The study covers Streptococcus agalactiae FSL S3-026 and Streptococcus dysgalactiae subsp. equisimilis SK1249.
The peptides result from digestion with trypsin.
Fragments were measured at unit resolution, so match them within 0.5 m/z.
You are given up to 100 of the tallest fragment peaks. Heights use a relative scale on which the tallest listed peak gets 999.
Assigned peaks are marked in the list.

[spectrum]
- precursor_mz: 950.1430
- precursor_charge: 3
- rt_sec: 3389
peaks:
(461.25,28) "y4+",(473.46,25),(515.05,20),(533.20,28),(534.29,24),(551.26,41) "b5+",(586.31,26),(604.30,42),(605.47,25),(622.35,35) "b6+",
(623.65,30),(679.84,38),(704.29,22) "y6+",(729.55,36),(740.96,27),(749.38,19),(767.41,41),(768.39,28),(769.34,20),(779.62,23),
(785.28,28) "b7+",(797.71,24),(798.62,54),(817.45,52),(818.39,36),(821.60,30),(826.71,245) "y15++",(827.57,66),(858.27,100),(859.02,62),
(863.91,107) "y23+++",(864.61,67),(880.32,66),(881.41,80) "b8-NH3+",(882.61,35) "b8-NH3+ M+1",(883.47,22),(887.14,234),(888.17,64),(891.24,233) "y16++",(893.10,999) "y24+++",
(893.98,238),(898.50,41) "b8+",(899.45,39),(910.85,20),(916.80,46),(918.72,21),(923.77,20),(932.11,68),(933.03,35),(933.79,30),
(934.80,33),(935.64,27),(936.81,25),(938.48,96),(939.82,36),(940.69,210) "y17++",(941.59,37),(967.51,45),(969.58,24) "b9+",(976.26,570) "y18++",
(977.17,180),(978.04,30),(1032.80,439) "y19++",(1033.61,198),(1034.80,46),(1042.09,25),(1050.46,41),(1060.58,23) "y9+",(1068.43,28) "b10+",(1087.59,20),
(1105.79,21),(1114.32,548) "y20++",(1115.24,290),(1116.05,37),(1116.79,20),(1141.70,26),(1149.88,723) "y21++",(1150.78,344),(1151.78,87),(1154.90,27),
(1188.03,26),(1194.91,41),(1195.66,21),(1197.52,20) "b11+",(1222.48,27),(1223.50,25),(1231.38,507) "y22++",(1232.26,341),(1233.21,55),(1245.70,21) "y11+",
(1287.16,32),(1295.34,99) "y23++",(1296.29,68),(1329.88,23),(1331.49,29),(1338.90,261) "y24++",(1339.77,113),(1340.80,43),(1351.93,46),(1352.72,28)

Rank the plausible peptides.
TASQYAYLAVEGHVLNADKINEGQEK (prob. 0.99)

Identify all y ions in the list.
y4, y6, y9, y11, y15, y16, y17, y18, y19, y20, y21, y22, y23 and y24.

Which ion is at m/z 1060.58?
m/z 1060.58 is due to y9+, that is, the last 9 residues (DKINEGQEK), charge 1+.

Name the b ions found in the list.
b5, b6, b7, b8, b9, b10 and b11.

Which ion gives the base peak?
The signal at m/z 893.10 is annotated y24+++: the last 24 residues (SQYAYLAVEGHVLNADKINEGQEK), charge 3+.